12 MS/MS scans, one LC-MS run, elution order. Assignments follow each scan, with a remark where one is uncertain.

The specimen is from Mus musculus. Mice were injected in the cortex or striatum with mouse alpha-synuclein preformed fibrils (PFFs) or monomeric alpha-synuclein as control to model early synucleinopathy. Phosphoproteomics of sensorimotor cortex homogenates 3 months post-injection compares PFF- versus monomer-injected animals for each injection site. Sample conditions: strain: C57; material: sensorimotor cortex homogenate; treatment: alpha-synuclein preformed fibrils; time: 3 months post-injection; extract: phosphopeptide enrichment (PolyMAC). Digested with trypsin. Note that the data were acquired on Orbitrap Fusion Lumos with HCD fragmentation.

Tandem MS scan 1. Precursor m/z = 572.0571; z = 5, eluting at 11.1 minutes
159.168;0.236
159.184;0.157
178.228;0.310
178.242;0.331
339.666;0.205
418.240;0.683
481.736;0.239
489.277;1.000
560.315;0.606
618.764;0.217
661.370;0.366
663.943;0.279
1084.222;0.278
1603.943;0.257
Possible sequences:
- LSRHSDSGSDSKHDATASSS[+79.9663]TTAAATAR via the M+1 peak | 10%
- LSRHSDSGSDSKHDATAS[+79.9663]SSTTAAATAR via the M+1 peak | 5%
- LSRHSDSGSDSKHDATASS[+79.9663]STTAAATAR via the M+1 peak | 5%
- LSRHS[+79.9663]DSGSDSKHDATASSSTTAAATAR via the M+1 peak | 5%
These differ only in where the modification sits.
Measured neutral mass: 2855.249 Da (M+1 peak)
Fragment annotation, assuming the first: 339.666 [b6-H2O++], 418.240 [y4], 489.277 [y5], 560.315 [y6], 661.370 [y7]

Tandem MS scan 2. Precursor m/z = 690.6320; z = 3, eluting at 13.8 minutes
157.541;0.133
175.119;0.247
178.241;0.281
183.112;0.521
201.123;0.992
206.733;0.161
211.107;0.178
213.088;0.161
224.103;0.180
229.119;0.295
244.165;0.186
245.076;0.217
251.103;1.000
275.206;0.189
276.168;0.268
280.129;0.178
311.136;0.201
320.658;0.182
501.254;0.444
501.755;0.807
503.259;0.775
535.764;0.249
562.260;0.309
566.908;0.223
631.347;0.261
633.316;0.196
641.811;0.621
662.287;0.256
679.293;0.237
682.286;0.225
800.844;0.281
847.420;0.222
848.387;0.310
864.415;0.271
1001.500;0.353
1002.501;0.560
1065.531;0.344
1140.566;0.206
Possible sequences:
- EVSGPNETSS[+79.9663]PGSEKPSGSR via the M+1 peak | 85%
Measured neutral mass: 2068.874 Da (M+1 peak)
Fragment annotation: 175.119 [y1], 201.123 [a2], 211.107 [b2-H2O], 229.119 [b2], 501.254 [y10++], 501.755 [y10++ isotope], 503.259 [y5], 535.764 [y11-H3PO4++], 631.347 [y6], 847.420 [y8], 1001.500 [y10], 1002.501 [y10 isotope]

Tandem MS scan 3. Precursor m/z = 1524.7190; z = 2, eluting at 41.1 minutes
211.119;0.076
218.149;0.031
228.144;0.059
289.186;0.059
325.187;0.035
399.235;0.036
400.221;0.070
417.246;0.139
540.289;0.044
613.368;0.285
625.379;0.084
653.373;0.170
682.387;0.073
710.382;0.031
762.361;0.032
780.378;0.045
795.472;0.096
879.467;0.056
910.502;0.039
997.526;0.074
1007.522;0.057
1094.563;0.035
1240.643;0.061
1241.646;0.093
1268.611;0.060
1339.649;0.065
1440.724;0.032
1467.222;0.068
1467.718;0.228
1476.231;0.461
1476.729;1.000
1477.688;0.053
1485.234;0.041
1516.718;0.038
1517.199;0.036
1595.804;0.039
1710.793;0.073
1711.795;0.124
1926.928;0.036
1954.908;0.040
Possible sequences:
- ARPSQLPEQSSSAQQN[+0.9840]GSVSDIS[+79.9663]PVQAAK | 85%
Measured neutral mass: 3047.423 Da
Fragment annotation: 211.119 [b2-NH3], 218.149 [y2], 228.144 [b2], 289.186 [y3], 325.187 [int PVQ], 399.235 [y4-H2O], 400.221 [y4-NH3], 417.246 [y4], 540.289 [b5], 613.368 [y6], 625.379 [a6], 653.373 [b6], 682.387 [y7-H3PO4], 762.361 [y7-H2O], 780.378 [y7], 795.472 [y8-H3PO4], 879.467 [b8], 910.502 [y9-H3PO4], 997.526 [y10-H3PO4], 1007.522 [b9], 1094.563 [b10], 1240.643 [y13-H3PO4], 1241.646 [y13-H3PO4 isotope], 1268.611 [b12], 1339.649 [b13], 1467.718 [b14], 1595.804 [b15], 1710.793 [b16], 1711.795 [b16 isotope], 1954.908 [y19]

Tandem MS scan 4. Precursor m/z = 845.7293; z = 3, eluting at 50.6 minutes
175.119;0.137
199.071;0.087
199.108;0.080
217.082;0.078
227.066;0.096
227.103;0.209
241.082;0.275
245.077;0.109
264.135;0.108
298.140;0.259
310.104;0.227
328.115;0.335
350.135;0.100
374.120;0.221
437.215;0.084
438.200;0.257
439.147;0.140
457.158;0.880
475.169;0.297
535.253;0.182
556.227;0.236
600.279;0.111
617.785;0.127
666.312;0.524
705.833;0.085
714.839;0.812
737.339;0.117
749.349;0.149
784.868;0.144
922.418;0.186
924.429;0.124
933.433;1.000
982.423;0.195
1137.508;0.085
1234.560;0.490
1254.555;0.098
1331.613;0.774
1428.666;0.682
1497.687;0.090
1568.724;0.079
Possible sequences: no confident match
Measured neutral mass: 2534.166 Da

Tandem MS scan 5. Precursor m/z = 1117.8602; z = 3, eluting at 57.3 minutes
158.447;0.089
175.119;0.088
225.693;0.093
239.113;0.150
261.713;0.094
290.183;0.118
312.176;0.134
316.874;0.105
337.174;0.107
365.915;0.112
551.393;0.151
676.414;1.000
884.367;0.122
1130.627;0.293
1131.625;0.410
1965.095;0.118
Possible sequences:
- THTNVMNATS[+79.9663]PPAGSNGNSVTTPGNSVPPPLPR via the M+2 peak | 20%
- THTNVMNATSPPAGSNGNSVTT[+79.9663]PGNSVPPPLPR via the M+2 peak | 15%
These differ only in where the modification sits.
Measured neutral mass: 3350.559 Da (M+2 peak)
Fragment annotation, assuming the first: 175.119 [y1], 239.113 [b2], 290.183 [y5++], 676.414 [y6], 1130.627 [y11], 1131.625 [y11 isotope]

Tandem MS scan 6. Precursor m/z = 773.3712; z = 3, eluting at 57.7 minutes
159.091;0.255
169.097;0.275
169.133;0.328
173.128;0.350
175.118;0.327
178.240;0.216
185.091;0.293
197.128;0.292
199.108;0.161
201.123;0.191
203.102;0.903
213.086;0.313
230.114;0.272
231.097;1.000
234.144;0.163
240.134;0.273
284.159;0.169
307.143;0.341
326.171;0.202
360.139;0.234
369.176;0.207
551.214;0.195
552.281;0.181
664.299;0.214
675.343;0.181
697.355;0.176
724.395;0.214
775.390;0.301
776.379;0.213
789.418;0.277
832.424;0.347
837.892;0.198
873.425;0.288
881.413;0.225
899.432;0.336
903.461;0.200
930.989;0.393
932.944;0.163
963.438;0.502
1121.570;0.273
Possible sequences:
- TEEPVSPLTAYQKSLEET[+79.9663]SK via the M+1 peak | 40%
- TEEPVSPLTAYQKS[+79.9663]LEETSK via the M+1 peak | 20%
- TEEPVSPLTAYQKSLEETS[+79.9663]K via the M+1 peak | 10%
These differ only in where the modification sits.
Measured neutral mass: 2317.092 Da (M+1 peak)
Fragment annotation, assuming the first: 203.102 [a2], 213.086 [b2-H2O], 231.097 [b2], 234.144 [y2], 284.159 [int PVS], 326.171 [int EPV], 360.139 [b3], 832.424 [y15-H3PO4++], 837.892 [y14++], 881.413 [y15++]

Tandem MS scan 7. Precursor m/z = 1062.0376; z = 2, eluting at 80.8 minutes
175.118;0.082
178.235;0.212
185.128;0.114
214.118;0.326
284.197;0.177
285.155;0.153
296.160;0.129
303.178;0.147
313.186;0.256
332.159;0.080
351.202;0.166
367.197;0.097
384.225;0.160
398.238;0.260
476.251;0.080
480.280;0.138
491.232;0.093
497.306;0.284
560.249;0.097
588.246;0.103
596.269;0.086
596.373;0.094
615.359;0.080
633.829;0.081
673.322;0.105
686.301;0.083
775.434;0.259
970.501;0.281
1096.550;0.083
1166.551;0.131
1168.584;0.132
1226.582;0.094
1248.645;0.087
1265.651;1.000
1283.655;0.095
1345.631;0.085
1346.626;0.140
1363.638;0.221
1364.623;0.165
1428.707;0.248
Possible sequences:
- VNVALVYPPTPTVIS[+79.9663]PC[+57.0215]SK via the M+1 peak | 95%
Measured neutral mass: 2122.061 Da (M+1 peak)
Fragment annotation: 185.128 [int AL], 214.118 [b2], 284.197 [int VAL], 285.155 [int NVA], 296.160 [b3-NH3], 313.186 [b3], 367.197 [b4-NH3], 384.225 [b4], 398.238 [int NVAL], 480.280 [b5-NH3], 491.232 [y4], 497.306 [b5], 560.249 [y5-H3PO4], 596.373 [b6], 673.322 [y6-H3PO4], 970.501 [y9-H3PO4], 1168.584 [y11-H3PO4], 1265.651 [y12-H3PO4], 1345.631 [y12-H2O], 1346.626 [y12-NH3], 1363.638 [y12], 1428.707 [y13-H3PO4]

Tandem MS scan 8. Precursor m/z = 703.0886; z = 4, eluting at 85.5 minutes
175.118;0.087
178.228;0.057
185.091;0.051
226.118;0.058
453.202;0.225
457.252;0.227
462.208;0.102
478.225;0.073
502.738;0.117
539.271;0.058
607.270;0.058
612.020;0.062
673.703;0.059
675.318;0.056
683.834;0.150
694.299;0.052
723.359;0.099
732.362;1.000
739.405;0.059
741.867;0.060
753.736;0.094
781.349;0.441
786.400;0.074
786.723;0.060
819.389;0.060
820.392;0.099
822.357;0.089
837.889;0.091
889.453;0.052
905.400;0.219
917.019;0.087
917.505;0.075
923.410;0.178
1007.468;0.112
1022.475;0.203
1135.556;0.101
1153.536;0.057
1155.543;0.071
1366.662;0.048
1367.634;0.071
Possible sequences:
- PPPGEESQTVILPPGWHSYLS[+79.9663]PQGR | 80%
- PPPGEESQTVILPPGWHS[+79.9663]YLSPQGR | 15%
These differ only in where the modification sits.
Measured neutral mass: 2808.325 Da
Fragment annotation, assuming the first: 175.118 [y1], 226.118 [int PQ], 457.252 [y4], 478.225 [b5], 607.270 [b6], 683.834 [y12-H3PO4++], 694.299 [b7], 732.362 [y13-H3PO4++], 781.349 [y13++], 822.357 [b8], 837.889 [y14++], 889.453 [y8-H3PO4], 905.400 [b9-H2O], 923.410 [b9], 1022.475 [b10], 1135.556 [b11], 1366.662 [y12-H3PO4]

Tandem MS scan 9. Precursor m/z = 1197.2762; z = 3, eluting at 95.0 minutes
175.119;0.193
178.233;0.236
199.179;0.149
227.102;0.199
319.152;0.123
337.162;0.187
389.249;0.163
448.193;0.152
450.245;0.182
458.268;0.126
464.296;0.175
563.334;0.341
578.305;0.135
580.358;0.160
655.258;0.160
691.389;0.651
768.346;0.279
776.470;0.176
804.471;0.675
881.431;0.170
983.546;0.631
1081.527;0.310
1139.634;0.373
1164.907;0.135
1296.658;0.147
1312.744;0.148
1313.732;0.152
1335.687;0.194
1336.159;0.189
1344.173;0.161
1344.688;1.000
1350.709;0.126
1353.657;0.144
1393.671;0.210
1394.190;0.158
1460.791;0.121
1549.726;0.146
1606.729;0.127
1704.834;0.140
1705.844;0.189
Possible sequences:
- LIQHAQIPPEDSEIITNMAHLGVPIVTDS[+79.9663]TLR via the M+1 peak | 75%
- LIQHAQIPPEDSEIITN[+0.9840]MAHLGVPIVT[+79.9663]DSTLR | 5%
Measured neutral mass: 3588.807 Da (M+1 peak)
Fragment annotation, assuming the first: 175.119 [y1], 199.179 [a2], 227.102 [int PE], 337.162 [int QHA], 389.249 [y3], 450.245 [int IQHA], 458.268 [y4-H3PO4], 563.334 [b5], 655.258 [int PPEDSE], 691.389 [b6], 804.471 [b7], 983.546 [y9-H3PO4], 1081.527 [y9], 1139.634 [y11-H3PO4], 1344.173 [y25-H3PO4++], 1350.709 [y12]

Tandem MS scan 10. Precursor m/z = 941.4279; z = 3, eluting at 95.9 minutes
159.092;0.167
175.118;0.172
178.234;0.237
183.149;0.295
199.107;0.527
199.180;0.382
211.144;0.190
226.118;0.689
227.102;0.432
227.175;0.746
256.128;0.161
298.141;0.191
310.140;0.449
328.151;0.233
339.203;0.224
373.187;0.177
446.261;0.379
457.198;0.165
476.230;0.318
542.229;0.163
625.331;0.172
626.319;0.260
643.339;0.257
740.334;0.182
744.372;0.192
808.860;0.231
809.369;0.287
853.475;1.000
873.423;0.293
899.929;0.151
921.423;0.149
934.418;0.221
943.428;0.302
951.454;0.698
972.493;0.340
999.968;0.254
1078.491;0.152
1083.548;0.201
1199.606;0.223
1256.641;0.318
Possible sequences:
- VPGPEDAAQARSGPGPAEPGS[+79.9663]EDPPLSR via the M+1 peak | 20%
- VPGPEDAAQARSGPGPAEPGSEDPPLS[+79.9663]R via the M+1 peak | 5%
- VPGPEDAAQARS[+79.9663]GPGPAEPGSEDPPLSR via the M+1 peak | 5%
These differ only in where the modification sits.
Measured neutral mass: 2821.262 Da (M+1 peak)
Fragment annotation, assuming the first: 175.118 [y1], 744.372 [b16++], 934.418 [y18-H2O++], 943.428 [y18++], 1078.491 [y21++]

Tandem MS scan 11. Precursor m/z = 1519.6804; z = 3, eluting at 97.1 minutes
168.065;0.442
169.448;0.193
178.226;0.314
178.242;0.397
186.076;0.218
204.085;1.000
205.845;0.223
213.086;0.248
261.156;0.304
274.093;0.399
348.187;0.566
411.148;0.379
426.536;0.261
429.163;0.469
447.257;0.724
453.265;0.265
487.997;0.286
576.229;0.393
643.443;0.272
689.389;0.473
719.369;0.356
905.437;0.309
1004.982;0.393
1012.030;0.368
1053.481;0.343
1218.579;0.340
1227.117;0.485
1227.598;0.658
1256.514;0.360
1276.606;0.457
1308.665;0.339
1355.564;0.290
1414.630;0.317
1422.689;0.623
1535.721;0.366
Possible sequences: not identified
Measured neutral mass: 4556.019 Da

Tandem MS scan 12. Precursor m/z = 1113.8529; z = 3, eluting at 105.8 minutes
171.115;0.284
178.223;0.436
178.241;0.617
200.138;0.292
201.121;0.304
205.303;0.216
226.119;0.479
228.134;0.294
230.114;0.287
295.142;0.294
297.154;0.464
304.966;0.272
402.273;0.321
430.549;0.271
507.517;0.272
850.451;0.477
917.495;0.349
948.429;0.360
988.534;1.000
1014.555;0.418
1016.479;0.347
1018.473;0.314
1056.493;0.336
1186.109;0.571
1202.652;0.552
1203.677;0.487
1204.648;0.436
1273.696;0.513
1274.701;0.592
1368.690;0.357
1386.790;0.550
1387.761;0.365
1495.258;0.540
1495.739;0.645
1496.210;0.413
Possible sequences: not identified
Measured neutral mass: 3338.537 Da